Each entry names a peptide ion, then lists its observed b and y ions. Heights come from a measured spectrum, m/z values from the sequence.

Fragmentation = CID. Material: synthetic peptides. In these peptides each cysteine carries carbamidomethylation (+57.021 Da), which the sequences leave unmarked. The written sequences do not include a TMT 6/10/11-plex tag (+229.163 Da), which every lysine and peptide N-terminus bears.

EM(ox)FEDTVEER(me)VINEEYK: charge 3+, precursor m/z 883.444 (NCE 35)
BEGIN PEAKS
(359.213, 9) "b1"
(376.276, 7) "y1"
(506.248, 2) "b2"
(539.339, 19) "y2"
(562.313, 1) "y7²⁺"
(647.372, 36) "y8²⁺"
(653.317, 2) "b3"
(668.382, 14) "y3"
(711.893, 100) "y9²⁺"
(763.356, 5) "b10²⁺"
(776.414, 6) "y10²⁺"
(782.359, 5) "b4"
(797.424, 9) "y4"
(812.890, 3) "b11²⁺"
(825.949, 7) "y11²⁺"
(869.432, 5) "b12²⁺"
(876.472, 30) "y12²⁺"
(897.386, 17) "b5"
(911.467, 16) "y5"
(926.453, 5) "b13²⁺"
(933.986, 18) "y13²⁺"
(990.975, 15) "b14²⁺"
(998.434, 9) "b6"
(1024.551, 16) "y6"
(1055.496, 16) "b15²⁺"
(1072.042, 12) "y15²⁺"
(1097.502, 7) "b7"
(1123.620, 10) "y7"
(1137.028, 5) "b16²⁺"
(1145.559, 9) "y16²⁺"
(1226.545, 20) "b8"
(1293.736, 6) "y8"
(1355.587, 5) "b9"
END PEAKS

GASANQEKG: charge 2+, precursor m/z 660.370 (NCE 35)
BEGIN PEAKS
(287.192, 12) "b1"
(345.703, 1) "y4²⁺"
(358.229, 29) "b2"
(402.724, 1) "y5²⁺"
(433.297, 44) "y2"
(438.243, 3) "y6²⁺"
(445.261, 15) "b3"
(481.759, 4) "y7²⁺"
(516.298, 25) "b4"
(517.277, 7) "y8²⁺"
(562.340, 21) "y3"
(622.854, 100) "b8²⁺"
(630.341, 27) "b5"
(690.398, 17) "y4"
(758.399, 27) "b6"
(804.441, 24) "y5"
(875.478, 29) "y6"
(887.442, 44) "b7"
(962.510, 25) "y7"
(1033.548, 8) "y8"
END PEAKS

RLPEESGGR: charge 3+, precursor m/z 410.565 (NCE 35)
BEGIN PEAKS
(145.085, 2) "y3²⁺"
(175.119, 30) "y1"
(188.601, 2) "y4²⁺"
(193.639, 26) "b1²⁺"
(232.140, 5) "y2"
(250.181, 8) "b2²⁺"
(253.122, 5) "y5²⁺"
(289.162, 23) "y3"
(298.708, 7) "b3²⁺"
(317.643, 18) "y6²⁺"
(363.229, 70) "b4²⁺"
(366.170, 18) "y7²⁺"
(376.194, 93) "y4"
(386.271, 9) "b1"
(422.712, 4) "y8²⁺"
(427.750, 21) "b5²⁺"
(471.266, 12) "b6²⁺"
(499.355, 4) "b2"
(499.777, 41) "b7²⁺"
(505.237, 67) "y5"
(528.288, 100) "b8²⁺"
(634.279, 33) "y6"
(731.332, 16) "y7"
(844.416, 3) "y8"
(854.493, 1) "b5"
END PEAKS

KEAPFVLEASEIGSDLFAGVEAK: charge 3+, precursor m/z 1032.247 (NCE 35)
BEGIN PEAKS
(376.276, 12) "y1"
(442.784, 1) "b4²⁺"
(447.313, 10) "y2"
(516.318, 1) "b5²⁺"
(532.321, 1) "y8²⁺"
(565.852, 2) "b6²⁺"
(576.355, 18) "y3"
(587.428, 1) "b1"
(589.835, 1) "y9²⁺"
(622.394, 4) "b7²⁺"
(675.424, 7) "y4"
(686.916, 4) "b8²⁺"
(716.471, 3) "b2"
(718.403, 3) "y12²⁺"
(722.434, 7) "b9²⁺"
(732.445, 44) "y5"
(765.950, 7) "b10²⁺"
(782.925, 1) "y13²⁺"
(787.508, 4) "b3"
(803.482, 30) "y6"
(826.441, 2) "y14²⁺"
(830.472, 27) "b11²⁺"
(861.959, 3) "y15²⁺"
(884.561, 2) "b4"
(887.014, 33) "b12²⁺"
(915.524, 24) "b13²⁺"
(926.481, 4) "y16²⁺"
(950.551, 24) "y7"
(959.040, 8) "b14²⁺"
(1016.554, 19) "b15²⁺"
(1063.635, 11) "y8"
(1073.096, 48) "b16²⁺"
(1106.091, 3) "y19²⁺"
(1130.697, 2) "b6"
(1146.630, 55) "b17²⁺"
(1154.617, 1) "y20²⁺"
(1178.662, 7) "y9"
(1182.149, 100) "b18²⁺"
(1210.659, 22) "b19²⁺"
(1243.781, 5) "b7"
(1260.193, 60) "b20²⁺"
(1265.694, 11) "y10"
(1322.715, 26) "y11"
(1324.715, 42) "b21²⁺"
(1360.233, 45) "b22²⁺"
(1372.824, 3) "b8"
(1435.799, 9) "y12"
(1443.861, 2) "b9"
(1530.893, 1) "b10"
(1564.842, 2) "y13"
(1651.874, 2) "y14"
(1659.936, 2) "b11"
(1722.911, 1) "y15"
(1773.020, 2) "b12"
END PEAKS

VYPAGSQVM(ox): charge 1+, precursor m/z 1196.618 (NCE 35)
BEGIN PEAKS
(480.212, 4) "y4"
(492.302, 80) "b2"
(589.355, 6) "b3"
(660.392, 44) "b4"
(705.324, 100) "y7"
(717.413, 26) "b5"
(804.445, 88) "b6"
(868.387, 76) "y8"
(932.504, 62) "b7"
(1031.572, 70) "b8"
END PEAKS